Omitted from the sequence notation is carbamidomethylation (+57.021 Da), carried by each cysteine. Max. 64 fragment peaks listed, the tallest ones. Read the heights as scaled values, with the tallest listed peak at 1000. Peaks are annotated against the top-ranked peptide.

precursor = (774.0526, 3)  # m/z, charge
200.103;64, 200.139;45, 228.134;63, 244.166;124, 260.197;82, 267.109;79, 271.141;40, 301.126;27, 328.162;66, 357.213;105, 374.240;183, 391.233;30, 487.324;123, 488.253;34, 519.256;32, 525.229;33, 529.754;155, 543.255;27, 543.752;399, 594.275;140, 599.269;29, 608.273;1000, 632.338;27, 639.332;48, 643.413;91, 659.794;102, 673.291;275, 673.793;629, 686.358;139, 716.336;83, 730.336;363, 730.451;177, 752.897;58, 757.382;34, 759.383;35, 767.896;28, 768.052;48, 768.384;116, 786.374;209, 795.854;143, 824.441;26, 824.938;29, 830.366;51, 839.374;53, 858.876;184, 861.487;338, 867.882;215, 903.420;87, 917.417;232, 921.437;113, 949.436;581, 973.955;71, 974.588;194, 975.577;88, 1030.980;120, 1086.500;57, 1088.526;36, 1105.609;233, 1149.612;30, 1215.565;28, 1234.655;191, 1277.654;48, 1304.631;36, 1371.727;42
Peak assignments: y2 260.20 | y3 374.24 | y4 487.32 | y4^2 244.17 | y6 643.41 | y7 730.45 | y8 861.49 | y10 1105.61 | y11 1234.66 | y12^2 686.36 | y13^2 767.90 | y14^2 824.44 | b6 673.29 | b7 786.37 | b8 949.44 | b9 1086.50 | b9^2 543.75 | b10^2 608.27 | b11^2 673.79 | b12^2 730.34 | b13^2 795.85 | b14^2 839.37 | b15^2 867.88 | b16^2 917.42 | b17^2 973.96 | b18^2 1030.98 | y3-NH3 357.21 | y13-NH3^2 759.38 | b10-H2O^2 599.27 | b14-H2O^2 830.37 | b15-H2O^2 858.88 | a8 921.44 | prec-H2O^3 768.05 | prec-NH3^3 768.38 | int. IN-CO 200.14 | int. IN 228.13 | int. HE 267.11 | int. LYHE 543.26 | y14^2 13C 824.94
Best candidate: TREGNDLYHEMIMSGVINLK, 0.99
Modified residues: none | Monoisotopic mass: 2319.1351 Da | Precursor error: +0.4 ppm | From protein: ATP synthase subunit beta (NEMVEDRAFT_v1g230667, A7SPP0) | Protein positions: 128-147 | Order not shown by the fragments: T1-D6, L19-K20

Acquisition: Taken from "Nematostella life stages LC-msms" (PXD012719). The sample was prepared from Nematostella vectensis. enzyme=trypsin. Acquired on Q Exactive with HCD.